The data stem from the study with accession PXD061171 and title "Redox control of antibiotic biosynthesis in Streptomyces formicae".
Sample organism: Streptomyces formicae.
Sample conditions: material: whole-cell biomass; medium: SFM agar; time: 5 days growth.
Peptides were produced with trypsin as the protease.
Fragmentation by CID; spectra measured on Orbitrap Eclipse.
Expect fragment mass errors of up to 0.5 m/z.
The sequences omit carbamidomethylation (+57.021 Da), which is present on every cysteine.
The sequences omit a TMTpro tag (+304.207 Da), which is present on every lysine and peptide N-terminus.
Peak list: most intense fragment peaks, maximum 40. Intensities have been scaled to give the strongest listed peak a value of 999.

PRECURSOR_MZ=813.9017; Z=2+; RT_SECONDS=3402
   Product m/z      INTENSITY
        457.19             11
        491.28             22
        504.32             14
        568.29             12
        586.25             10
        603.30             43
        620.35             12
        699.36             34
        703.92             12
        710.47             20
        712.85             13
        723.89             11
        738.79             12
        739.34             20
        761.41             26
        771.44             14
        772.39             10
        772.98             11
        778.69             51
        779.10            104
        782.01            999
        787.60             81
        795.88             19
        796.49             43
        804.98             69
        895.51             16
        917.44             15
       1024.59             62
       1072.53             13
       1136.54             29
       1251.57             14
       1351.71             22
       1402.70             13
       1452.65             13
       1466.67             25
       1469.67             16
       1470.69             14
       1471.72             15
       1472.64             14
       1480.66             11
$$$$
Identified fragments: {"1136.54": "y9", "491.28": "b2", "603.30": "b3-NH3", "804.98": "p-H2O++"}
Match: ADEVQM(+15.99)ELSER (0.65)
Observed mass: 1625.789 Da